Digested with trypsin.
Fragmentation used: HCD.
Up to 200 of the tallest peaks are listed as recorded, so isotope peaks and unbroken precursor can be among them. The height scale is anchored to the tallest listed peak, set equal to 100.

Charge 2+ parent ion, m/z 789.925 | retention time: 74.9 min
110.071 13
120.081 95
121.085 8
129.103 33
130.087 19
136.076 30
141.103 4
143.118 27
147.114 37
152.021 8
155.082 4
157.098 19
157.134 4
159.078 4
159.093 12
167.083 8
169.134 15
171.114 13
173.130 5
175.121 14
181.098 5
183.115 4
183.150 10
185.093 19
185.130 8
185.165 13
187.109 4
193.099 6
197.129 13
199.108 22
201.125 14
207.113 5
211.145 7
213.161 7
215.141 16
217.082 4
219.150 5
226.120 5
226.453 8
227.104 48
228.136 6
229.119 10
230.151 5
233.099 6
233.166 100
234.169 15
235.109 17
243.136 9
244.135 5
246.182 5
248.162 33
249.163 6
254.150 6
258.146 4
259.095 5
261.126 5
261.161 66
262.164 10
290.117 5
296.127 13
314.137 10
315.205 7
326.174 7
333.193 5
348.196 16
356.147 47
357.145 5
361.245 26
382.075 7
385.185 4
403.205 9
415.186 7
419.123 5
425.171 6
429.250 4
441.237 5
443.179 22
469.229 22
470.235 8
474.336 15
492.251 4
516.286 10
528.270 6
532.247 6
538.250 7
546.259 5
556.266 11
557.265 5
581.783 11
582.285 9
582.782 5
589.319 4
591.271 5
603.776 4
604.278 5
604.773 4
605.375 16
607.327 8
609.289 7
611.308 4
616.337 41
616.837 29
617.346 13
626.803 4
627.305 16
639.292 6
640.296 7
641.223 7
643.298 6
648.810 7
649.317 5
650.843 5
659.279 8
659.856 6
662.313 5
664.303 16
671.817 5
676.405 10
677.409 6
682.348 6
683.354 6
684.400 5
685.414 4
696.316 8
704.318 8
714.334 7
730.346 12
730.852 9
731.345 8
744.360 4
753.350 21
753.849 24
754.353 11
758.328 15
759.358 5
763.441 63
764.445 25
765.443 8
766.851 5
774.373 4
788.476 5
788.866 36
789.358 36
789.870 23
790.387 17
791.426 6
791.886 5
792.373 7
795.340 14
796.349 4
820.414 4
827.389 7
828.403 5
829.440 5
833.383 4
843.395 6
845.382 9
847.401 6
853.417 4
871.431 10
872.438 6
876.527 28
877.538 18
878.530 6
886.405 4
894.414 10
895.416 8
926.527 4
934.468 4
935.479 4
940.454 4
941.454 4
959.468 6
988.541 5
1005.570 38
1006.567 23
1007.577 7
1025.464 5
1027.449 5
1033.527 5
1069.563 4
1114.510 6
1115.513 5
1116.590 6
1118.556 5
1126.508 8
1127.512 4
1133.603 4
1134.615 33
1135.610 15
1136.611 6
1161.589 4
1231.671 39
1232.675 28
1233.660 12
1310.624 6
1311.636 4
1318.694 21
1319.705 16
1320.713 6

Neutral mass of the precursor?
Multiplying (m/z − 1.00728) by 2 gives a neutral mass of 1577.835 Da.

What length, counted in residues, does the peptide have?
Residue count: 14.

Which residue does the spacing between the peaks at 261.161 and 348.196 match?
The step is 87.035; serine (S) has residue mass 87.032 and matches it.

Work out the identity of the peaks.
- y1 +K, 147.114
- y2 +T, 248.162
- y3 +L, 361.245
- y4 +I, 474.336
- y5 +M, 605.375
- y6 +A, 676.405
- y7 +S, 763.441
- y8 +I, 876.527
- y9 +E, 1005.570
- y10 +E, 1134.615
- y11 +P, 1231.671
- y11++, 616.337
- y12 +S, 1318.694
- y12++, 659.856
- b2 +IF, 261.161
- b3 +S, 348.196
- y1-H2O, 129.103
- y1-NH3, 130.087
- y2-H2O, 230.151
- y9-NH3, 988.541
- y10-H2O, 1116.590
- y11-H2O++, 607.327
- y12-H2O++, 650.843
- a2, 233.166
- internal SP-CO, 157.098
- internal SA, 159.078
- internal SP-H2O, 167.083
- internal IS-CO, 173.130
- internal IS-H2O, 183.115
- internal SP, 185.093
- internal LT-H2O, 197.129
- internal PE-CO, 199.108
- internal IS, 201.125
- internal FS-CO, 207.113
- internal LT, 215.141
- internal PE, 227.104
- internal FS, 235.109
- internal EI, 243.136
- internal EE, 259.095
- internal SAM, 290.117
- internal SPE-H2O, 296.127
- internal SPE, 314.137
- internal PEE, 356.147
- internal ISAM, 403.205
- internal SPEE, 443.179
- internal PEEI, 469.229
- internal PEEIS, 556.266
- internal PEEISA, 627.305
- immonium F, 120.081
- immonium F isotope, 121.085
- a2 isotope, 234.169
- y2 isotope, 249.163
- b2 isotope, 262.164
- internal PEEI isotope, 470.235
- internal PEEIS isotope, 557.265
- y11++ isotope, 616.837
- y6 isotope, 677.409
- y7 isotope, 764.445
- y7 2nd isotope, 765.443
- y8 isotope, 877.538
- y9 isotope, 1006.567
- y9 2nd isotope, 1007.577
- y10 isotope, 1135.610
- y10 2nd isotope, 1136.611
- y11 isotope, 1232.675
- y12 isotope, 1319.705
- y12 2nd isotope, 1320.713

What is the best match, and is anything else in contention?
1. IFSPEEISAMILTK 0.99

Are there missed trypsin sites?
No missed cleavages.